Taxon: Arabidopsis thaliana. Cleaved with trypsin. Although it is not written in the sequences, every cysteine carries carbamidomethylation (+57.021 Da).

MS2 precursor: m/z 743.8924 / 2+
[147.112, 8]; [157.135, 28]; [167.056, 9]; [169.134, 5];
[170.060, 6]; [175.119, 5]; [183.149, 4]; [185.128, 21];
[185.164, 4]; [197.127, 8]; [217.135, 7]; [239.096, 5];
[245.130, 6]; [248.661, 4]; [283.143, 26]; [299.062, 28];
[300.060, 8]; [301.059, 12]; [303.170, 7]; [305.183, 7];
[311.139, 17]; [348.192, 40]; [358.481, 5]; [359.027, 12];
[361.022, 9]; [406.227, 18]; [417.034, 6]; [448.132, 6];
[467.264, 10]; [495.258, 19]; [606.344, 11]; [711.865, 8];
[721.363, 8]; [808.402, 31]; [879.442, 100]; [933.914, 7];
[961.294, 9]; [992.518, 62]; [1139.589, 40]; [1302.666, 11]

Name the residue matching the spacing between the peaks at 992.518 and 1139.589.
The residue matching the gap of 147.071 is phenylalanine (F), residue mass 147.068.

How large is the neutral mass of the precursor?
Result 1485.770 Da; calc: (m/z − 1.00728) × 2.

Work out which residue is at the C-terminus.
Lysine [K].

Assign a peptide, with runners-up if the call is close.
- AIYFIASDSITSAK (0.99)

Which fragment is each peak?
147.11 -> y1 | 157.14 -> a2 | 185.13 -> b2 | 283.14 -> YF-CO internal | 305.18 -> y3 | 311.14 -> YF internal | 348.19 -> b3 | 406.23 -> y4 | 467.26 -> a4 | 495.26 -> b4 | 606.34 -> y6 | 721.36 -> y7 | 808.40 -> y8 | 879.44 -> y9 | 992.52 -> y10 | 1139.59 -> y11 | 1302.67 -> y12

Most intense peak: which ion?
Peak m/z 879.442 -> y9: the last 9 residues (ASDSITSAK), charge 1+.